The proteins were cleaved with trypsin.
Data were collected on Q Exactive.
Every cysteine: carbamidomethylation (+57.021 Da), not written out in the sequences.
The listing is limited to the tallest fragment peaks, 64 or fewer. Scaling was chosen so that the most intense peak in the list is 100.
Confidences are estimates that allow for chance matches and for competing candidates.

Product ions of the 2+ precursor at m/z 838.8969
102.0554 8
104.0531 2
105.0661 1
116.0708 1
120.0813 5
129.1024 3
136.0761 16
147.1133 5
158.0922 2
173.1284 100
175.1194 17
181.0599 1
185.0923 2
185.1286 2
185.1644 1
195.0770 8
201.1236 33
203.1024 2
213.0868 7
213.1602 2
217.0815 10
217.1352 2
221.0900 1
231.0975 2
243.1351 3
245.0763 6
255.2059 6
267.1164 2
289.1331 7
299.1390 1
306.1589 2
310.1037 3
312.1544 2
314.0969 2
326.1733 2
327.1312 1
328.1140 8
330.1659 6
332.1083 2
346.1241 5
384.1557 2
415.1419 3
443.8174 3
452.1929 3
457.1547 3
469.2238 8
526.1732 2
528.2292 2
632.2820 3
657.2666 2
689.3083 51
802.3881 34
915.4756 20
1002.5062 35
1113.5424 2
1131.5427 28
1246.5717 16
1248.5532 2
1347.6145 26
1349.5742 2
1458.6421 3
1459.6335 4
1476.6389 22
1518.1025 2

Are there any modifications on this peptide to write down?
Nope.

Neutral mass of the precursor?
It is 1675.779 Da, since (m/z − 1.00728) × 2 gives that value.

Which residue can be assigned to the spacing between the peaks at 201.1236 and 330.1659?
The two peaks differ by 129.0423; this matches glutamate (E), residue mass 129.0426.

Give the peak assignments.
102.0554,Imm-E
104.0531,Imm-M
136.0761,Imm-Y
158.0922,y1-NH3
173.1284,a2
175.1194,y1
201.1236,b2
203.1024,internal ET-CO
213.0868,internal ET-H2O
217.0815,internal TD
221.0900,internal GY
231.0975,internal ET
243.1351,internal IE
245.0763,internal DE
289.1331,y2-NH3
299.1390,internal YY-CO
306.1589,y2
312.1544,b3-H2O
314.0969,internal DES-H2O
327.1312,internal YY
328.1140,internal ETD-H2O
330.1659,b3
332.1083,internal DES
346.1241,internal ETD
384.1557,internal GYY
452.1929,y3-NH3
469.2238,y3
528.2292,b5-H2O
632.2820,y4
657.2666,b6-H2O
689.3083,y5
802.3881,y6
915.4756,y7
1002.5062,y8
1113.5424,y9-H2O
1131.5427,y9
1246.5717,y10
1347.6145,y11
1458.6421,y12-H2O
1459.6335,y12-NH3
1476.6389,y12

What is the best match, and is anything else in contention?
SIETDESLIGYYMR (99%)

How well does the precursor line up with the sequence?
Computed m/z 838.8954, giving +1.7 ppm error.

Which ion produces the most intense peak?
The ion observed at m/z 173.1284 is a2. It represents the first 2 residues (SI), charge 1+, minus CO.

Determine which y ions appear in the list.
y1, y2, y3, y4, y5, y6, y7, y8, y9, y10, y11 and y12.

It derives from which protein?
HAMP domain-containing protein (FUT82_10275, A0AAE6IU31, Treponema phagedenis), residues 248 to 261 (other genes whose proteins hold it: 1).